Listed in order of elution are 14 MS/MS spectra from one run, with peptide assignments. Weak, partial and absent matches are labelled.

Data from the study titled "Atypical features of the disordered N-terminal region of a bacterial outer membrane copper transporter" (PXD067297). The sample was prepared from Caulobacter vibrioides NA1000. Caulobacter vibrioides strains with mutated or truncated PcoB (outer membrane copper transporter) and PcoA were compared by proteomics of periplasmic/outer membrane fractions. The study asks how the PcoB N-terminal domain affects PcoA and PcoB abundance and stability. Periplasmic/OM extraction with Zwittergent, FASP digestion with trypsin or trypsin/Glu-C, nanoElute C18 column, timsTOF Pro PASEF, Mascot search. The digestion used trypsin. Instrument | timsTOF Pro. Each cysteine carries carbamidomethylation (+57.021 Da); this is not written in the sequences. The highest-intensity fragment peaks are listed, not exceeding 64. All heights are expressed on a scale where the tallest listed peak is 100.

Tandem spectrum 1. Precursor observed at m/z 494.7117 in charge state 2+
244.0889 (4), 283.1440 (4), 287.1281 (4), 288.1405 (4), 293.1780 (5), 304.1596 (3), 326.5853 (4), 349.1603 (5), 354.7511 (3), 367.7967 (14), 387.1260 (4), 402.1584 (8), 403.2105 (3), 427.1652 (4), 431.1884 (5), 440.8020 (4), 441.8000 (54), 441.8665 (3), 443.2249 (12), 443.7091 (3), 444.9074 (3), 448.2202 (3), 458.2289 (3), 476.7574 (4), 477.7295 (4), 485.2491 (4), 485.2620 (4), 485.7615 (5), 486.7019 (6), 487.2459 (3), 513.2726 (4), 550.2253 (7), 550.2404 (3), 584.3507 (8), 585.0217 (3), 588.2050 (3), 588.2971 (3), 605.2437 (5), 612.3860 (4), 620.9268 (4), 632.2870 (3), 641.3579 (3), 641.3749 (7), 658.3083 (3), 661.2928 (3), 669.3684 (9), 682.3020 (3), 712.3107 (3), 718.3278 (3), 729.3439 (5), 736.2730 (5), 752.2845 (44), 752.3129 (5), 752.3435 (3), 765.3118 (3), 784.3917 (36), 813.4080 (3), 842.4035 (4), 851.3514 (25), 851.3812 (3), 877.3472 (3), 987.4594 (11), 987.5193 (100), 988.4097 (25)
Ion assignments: 304.1596: y2; 402.1584: y3-NH3; 550.2253: y4; 752.2845: y6; 851.3514: y7; 988.4097: p
Hits: {"HVSDMDRE": "95%"}

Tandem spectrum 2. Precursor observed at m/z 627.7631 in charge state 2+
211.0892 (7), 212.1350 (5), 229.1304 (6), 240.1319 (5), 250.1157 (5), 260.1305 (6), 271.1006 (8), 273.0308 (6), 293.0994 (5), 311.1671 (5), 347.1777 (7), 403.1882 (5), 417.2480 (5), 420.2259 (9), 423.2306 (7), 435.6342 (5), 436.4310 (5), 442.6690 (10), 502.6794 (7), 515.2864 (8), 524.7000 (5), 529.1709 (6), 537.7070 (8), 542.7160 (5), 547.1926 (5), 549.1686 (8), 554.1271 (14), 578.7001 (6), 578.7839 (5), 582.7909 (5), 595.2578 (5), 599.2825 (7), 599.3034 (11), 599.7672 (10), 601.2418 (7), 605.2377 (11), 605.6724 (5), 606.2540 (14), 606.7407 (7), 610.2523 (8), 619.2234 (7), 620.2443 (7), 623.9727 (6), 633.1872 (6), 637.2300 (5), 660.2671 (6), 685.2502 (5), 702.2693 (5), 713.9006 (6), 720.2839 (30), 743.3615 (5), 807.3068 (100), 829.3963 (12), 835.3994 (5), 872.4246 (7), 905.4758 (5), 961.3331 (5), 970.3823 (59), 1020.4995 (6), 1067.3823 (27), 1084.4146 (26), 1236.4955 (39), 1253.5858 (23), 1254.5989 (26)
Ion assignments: 542.7160: y9(2+); 702.2693: y6-H2O; 720.2839: y6; 970.3823: y8; 1084.4146: y9
Hits: {"GLNYSDGDEER": "80%", "another sequence or form": "20%"}

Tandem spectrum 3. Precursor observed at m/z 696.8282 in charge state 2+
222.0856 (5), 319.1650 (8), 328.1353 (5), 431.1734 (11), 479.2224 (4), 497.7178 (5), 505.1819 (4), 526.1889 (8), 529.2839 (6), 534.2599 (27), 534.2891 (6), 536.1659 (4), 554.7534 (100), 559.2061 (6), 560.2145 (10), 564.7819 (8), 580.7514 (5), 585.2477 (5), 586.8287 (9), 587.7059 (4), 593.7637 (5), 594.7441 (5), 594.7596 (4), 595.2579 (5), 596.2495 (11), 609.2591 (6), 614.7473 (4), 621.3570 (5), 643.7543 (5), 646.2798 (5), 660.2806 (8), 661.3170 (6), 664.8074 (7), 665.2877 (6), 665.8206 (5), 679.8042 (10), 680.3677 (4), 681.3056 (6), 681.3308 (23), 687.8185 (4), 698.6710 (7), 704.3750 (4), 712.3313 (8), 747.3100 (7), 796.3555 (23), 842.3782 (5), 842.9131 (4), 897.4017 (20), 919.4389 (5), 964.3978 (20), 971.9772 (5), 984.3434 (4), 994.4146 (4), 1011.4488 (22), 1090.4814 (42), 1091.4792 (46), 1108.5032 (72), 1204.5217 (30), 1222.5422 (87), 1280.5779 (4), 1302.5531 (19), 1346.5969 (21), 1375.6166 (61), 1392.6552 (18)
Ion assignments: 479.2224: b5-NH3; 497.7178: y9-NH3(2+); 534.2599: y5; 554.7534: y10(2+); 681.3308: y6; 687.8185: p-H2O(2+); 712.3313: b7; 796.3555: y7; 897.4017: y8; 994.4146: y9-NH3; 1011.4488: y9; 1090.4814: y10-H2O; 1091.4792: y10-NH3; 1108.5032: y10; 1204.5217: y11-H2O; 1222.5422: y11; 1392.6552: p
Hits: {"GLNPNTDFSQGSR": "99%"}

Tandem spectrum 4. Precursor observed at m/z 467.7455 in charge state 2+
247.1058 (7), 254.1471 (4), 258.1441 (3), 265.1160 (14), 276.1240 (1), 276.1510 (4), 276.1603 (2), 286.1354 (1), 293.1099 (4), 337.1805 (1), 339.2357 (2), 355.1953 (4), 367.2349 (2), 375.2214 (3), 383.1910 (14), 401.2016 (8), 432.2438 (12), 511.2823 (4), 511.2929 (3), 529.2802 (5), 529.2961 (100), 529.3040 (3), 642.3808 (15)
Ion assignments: 254.1471: PGV internal; 258.1441: y2-H2O; 265.1160: a2; 276.1510: y2; 293.1099: b2; 367.2349: IPGV internal; 375.2214: y3; 383.1910: PGVQ(+0.98) internal; 432.2438: y4; 529.2961: y5; 642.3808: y6
Hits: {"EYIPGVQ(+0.98)K": "99%"}

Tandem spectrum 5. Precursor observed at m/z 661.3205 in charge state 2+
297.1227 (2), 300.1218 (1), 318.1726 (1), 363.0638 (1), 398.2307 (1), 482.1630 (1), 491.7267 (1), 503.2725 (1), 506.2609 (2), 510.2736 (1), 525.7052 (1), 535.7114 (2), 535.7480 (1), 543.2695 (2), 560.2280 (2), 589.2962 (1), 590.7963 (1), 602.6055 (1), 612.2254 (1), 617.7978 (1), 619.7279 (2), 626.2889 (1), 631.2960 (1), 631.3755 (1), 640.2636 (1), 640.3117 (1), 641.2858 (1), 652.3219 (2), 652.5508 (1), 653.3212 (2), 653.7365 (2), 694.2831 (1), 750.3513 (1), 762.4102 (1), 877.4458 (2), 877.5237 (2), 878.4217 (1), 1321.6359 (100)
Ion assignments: 503.2725: y8(2+); 560.2280: b6; 589.2962: y10(2+); 617.7978: y11(2+); 631.3755: y5; 652.3219: p-H2O(2+); 762.4102: y6; 877.4458: y7; 1321.6359: p
Hits: {"SGGDKDMIQ(+0.98)TLR": "85%", "another sequence or form": "15%"}

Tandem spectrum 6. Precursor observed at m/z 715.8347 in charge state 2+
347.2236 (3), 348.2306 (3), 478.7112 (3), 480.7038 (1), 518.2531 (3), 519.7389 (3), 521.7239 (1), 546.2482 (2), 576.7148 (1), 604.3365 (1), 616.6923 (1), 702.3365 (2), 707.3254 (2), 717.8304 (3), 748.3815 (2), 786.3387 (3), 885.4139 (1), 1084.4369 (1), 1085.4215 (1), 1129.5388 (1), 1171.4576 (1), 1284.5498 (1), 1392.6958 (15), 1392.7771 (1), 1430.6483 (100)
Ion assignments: 347.2236: y3; 518.2531: a7; 546.2482: b7; 702.3365: b9; 707.3254: p-NH3(2+); 786.3387: y8; 885.4139: y9; 1084.4369: b13; 1171.4576: b14; 1284.5498: b15; 1430.6483: p
Hits: {"SGSASGVVGSAADSLK, carrying a potassium ion in place of a proton (+37.956 Da) at an undetermined site": "40%", "another sequence or form": "60%"}

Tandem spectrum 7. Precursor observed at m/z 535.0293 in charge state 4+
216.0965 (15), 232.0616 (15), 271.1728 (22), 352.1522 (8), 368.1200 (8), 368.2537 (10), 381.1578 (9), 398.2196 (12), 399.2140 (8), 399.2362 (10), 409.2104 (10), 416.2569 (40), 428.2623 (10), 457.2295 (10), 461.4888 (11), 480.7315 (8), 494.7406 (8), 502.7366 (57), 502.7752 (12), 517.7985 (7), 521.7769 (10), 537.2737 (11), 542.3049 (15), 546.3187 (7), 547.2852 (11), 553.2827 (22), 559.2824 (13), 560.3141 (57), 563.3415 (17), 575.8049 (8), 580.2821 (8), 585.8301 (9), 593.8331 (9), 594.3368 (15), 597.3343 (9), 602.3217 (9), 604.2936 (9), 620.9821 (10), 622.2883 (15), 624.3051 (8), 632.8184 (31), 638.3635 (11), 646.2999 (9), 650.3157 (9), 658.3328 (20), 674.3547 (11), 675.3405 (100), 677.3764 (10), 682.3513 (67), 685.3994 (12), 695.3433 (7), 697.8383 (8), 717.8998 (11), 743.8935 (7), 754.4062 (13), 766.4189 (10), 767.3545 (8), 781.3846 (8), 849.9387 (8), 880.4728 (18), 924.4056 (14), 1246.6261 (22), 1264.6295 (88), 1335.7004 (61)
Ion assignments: 216.0965: SQ internal; 271.1728: y2-NH3; 368.1200: HDD internal; 398.2196: b3; 399.2362: y3-NH3; 416.2569: y3; 542.3049: y5-H2O; 560.3141: y5; 632.8184: b11(2+); 675.3405: y6; 682.3513: b12(2+); 766.4189: b7-H2O; 1246.6261: b11-H2O; 1264.6295: b11
Hits: {"FIHTATLLHDDVVDGSQLR": "90%"}

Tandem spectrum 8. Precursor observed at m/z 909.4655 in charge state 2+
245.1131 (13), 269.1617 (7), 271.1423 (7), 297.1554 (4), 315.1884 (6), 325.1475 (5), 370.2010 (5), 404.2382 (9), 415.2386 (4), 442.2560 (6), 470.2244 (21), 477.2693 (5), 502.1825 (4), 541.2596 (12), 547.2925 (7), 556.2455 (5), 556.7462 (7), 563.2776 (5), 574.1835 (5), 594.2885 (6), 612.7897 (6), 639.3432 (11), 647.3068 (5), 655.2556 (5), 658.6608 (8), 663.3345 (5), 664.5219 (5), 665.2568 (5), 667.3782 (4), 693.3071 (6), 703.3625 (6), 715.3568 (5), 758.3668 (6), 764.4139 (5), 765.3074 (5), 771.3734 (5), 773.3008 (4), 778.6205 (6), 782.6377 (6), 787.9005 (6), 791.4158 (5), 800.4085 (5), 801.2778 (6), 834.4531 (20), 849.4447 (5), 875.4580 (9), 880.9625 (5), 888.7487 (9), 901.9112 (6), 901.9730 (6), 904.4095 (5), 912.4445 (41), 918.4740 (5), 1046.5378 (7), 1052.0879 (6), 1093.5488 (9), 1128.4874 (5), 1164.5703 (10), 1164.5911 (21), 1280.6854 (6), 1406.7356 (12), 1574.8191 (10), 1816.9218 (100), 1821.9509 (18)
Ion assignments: 245.1131: y2; 470.2244: y5; 541.2596: y6; 1093.5488: b12; 1164.5911: b13; 1406.7356: y15
Hits: {"TPAAAPTATDPVAIAGPAPE": "90%"}

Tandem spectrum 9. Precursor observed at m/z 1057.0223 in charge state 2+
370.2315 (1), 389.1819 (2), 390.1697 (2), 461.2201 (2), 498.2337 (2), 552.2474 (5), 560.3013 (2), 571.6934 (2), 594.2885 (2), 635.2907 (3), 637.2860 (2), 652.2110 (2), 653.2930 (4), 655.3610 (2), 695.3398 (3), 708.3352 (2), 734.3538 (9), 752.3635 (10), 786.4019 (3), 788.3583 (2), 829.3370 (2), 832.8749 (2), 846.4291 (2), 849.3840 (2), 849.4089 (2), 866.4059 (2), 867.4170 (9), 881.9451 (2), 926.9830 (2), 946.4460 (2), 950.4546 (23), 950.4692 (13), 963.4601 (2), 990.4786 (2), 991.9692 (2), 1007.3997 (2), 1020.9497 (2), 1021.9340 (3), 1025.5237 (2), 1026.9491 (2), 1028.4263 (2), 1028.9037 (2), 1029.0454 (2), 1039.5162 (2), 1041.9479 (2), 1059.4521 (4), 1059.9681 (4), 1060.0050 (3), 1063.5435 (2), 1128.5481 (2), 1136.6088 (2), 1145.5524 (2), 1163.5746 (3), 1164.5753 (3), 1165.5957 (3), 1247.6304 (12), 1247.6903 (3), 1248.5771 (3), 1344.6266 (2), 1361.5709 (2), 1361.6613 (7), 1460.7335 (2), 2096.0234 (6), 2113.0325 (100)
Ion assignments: 389.1819: b3; 552.2474: b4; 594.2885: y5; 635.2907: b5-H2O; 653.2930: b5; 695.3398: y6; 734.3538: b6-H2O; 752.3635: b6; 849.3840: b7-NH3; 866.4059: b7; 950.4546: y9; 963.4601: b8; 1063.5435: y10; 1145.5524: b10-H2O; 1163.5746: b10; 1164.5753: b10 isotope; 1247.6304: y12; 1344.6266: y13-NH3; 1361.6613: y13; 1460.7335: y14; 2113.0325: p
Hits: {"M(+15.99)LQYTVNPSIPASTFNADK": "99%"}

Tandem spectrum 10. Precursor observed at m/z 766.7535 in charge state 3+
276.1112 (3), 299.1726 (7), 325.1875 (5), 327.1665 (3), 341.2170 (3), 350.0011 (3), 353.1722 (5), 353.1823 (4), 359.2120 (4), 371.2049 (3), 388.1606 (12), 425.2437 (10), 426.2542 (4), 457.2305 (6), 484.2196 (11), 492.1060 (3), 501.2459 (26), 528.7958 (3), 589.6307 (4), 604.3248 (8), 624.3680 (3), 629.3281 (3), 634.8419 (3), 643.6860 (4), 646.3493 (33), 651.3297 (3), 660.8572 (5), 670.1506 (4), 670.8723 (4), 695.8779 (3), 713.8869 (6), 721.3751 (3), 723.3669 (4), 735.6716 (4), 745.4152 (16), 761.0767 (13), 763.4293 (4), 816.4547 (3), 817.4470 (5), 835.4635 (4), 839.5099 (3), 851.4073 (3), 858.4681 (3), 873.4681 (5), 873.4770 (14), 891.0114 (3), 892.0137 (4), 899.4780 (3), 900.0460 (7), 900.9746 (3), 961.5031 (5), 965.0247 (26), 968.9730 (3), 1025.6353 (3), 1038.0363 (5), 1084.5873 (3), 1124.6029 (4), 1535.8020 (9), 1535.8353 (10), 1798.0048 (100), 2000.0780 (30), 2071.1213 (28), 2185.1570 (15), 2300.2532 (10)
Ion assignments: 299.1726: b3; 353.1823: b4-NH3; 388.1606: NAAM internal; 484.2196: b5-NH3; 501.2459: b5; 604.3248: b12-H2O(2+); 624.3680: PVADKL internal; 629.3281: y6-NH3; 646.3493: y6; 745.4152: y7; 761.0767: p-NH3(3+); 816.4547: y8; 873.4770: y9; 965.0247: y19(2+); 1124.6029: b11; 1535.8353: b16-H2O; 1798.0048: y18; 2000.0780: y20; 2071.1213: y21; 2185.1570: y22
Hits: {"INAAMPVADKLTLSGAVGNQSIK": "90%"}

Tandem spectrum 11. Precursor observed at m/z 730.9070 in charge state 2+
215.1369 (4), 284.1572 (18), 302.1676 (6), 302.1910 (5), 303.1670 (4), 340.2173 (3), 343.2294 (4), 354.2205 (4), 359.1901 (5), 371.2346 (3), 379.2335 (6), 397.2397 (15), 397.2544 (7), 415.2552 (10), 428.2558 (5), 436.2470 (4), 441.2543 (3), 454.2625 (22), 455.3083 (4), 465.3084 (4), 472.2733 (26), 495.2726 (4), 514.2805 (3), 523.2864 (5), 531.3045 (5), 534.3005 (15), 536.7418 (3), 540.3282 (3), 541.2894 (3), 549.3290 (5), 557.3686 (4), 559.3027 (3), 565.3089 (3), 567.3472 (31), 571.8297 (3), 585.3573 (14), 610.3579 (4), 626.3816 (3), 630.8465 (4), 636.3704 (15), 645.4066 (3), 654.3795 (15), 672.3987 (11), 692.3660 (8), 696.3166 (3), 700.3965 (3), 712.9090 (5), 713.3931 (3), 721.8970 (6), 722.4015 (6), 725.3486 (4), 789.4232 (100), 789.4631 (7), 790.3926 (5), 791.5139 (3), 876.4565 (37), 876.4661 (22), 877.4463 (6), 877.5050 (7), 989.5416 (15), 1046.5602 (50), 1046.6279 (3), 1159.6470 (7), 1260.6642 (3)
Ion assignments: 215.1369: LT internal; 284.1572: b3-H2O; 302.1676: b3; 397.2397: b4-H2O; 415.2552: b4; 454.2625: b5-H2O; 472.2733: b5; 495.2726: y9(2+); 534.3005: y4; 567.3472: b6-H2O; 585.3573: b6; 630.8465: y12(2+); 654.3795: b7-H2O; 672.3987: b7; 692.3660: y6; 721.8970: p-H2O(2+); 722.4015: p-NH3(2+); 789.4232: y7; 876.4565: y8; 989.5416: y9; 1046.5602: y10; 1159.6470: y11
Hits: {"SLTLGLSPGTPVYR": "99%"}

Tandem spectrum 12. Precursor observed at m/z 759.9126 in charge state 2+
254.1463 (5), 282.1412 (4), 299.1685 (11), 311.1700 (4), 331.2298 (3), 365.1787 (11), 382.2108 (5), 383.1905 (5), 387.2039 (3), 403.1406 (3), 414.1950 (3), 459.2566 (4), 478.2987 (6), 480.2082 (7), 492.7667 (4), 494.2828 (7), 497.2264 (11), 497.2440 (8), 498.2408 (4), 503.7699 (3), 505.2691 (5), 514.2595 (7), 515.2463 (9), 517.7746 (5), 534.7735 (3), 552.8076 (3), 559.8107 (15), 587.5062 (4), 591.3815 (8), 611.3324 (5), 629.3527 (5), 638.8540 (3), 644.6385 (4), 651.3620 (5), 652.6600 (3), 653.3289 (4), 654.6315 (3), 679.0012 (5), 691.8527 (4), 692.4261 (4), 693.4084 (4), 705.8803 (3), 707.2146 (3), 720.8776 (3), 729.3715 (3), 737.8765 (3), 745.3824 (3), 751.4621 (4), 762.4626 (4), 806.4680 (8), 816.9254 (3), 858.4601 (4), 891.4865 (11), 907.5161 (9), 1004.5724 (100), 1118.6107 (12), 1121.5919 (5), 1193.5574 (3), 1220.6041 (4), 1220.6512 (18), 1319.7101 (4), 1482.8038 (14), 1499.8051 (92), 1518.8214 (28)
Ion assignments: 282.1412: b3-NH3; 299.1685: b3; 331.2298: y3; 382.2108: b4-H2O; 383.1905: b4-NH3; 414.1950: PTNT internal; 478.2987: y4; 494.2828: y9-NH3(2+); 497.2264: b5-H2O; 515.2463: b5; 591.3815: y5; 651.3620: y12-H2O(2+); 692.4261: y6; 806.4680: y7; 907.5161: y8; 1004.5724: y9; 1220.6512: y11; 1319.7101: y12
Hits: {"QAVTN(+0.98)PTNTLFAIK": "25%", "QAVTNPTNTLFAIK isolated at M+1": "10%", "another sequence or form": "65%"}
The 1 Da shift has two readings: isotope or deamidation.

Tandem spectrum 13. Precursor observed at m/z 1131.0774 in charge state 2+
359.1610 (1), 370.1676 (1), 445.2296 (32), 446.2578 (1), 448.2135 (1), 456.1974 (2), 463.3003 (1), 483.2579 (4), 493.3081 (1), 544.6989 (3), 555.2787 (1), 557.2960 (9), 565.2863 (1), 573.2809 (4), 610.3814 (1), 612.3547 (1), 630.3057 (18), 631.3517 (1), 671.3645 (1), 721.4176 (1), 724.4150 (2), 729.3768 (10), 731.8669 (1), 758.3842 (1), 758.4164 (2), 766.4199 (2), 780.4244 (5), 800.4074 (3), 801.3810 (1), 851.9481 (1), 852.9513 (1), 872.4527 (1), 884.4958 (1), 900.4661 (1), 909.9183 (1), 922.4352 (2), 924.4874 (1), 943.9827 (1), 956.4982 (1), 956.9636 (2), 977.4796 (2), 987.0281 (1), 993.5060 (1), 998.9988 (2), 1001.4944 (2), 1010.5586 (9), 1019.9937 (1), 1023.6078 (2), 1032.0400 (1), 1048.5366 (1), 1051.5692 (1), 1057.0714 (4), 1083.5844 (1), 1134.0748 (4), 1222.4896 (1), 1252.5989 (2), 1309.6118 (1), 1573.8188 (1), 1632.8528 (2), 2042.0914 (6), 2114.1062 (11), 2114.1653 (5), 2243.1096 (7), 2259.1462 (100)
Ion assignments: 445.2296: y4; 463.3003: b4; 555.2787: y5-H2O; 573.2809: y5; 630.3057: y6; 631.3517: b6-H2O; 729.3768: y7; 800.4074: y8; 993.5060: y10-NH3; 1010.5586: y10; 1048.5366: b21-H2O(2+); 2114.1062: b21
Hits: {"LHLVADADTDEAPIAVGQPSLE": "90%"}

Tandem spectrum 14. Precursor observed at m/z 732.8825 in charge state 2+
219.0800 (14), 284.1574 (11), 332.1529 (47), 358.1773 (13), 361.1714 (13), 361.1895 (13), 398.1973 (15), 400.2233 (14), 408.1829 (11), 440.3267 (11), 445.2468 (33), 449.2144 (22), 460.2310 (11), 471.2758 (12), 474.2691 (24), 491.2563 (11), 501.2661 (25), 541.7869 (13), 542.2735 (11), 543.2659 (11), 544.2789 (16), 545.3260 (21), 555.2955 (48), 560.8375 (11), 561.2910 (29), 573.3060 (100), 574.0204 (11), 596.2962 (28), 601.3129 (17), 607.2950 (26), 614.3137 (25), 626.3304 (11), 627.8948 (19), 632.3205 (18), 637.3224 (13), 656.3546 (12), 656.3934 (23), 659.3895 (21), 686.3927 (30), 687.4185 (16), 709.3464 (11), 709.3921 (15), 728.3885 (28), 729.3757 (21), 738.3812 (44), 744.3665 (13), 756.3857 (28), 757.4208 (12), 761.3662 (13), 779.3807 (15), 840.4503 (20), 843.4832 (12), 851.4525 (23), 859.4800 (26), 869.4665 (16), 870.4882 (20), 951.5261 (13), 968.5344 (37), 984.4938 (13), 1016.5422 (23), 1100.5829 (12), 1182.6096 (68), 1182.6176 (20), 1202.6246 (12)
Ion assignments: 219.0800: b2; 361.1714: TGTT internal; 445.2468: b4; 555.2955: b6-H2O; 573.3060: b6; 607.2950: y6; 686.3927: b7; 757.4208: b8; 761.3662: y8-H2O; 779.3807: y8; 840.4503: b9-H2O; 1016.5422: b11
Hits: {"SMILGALATGTTTVE": "99%"}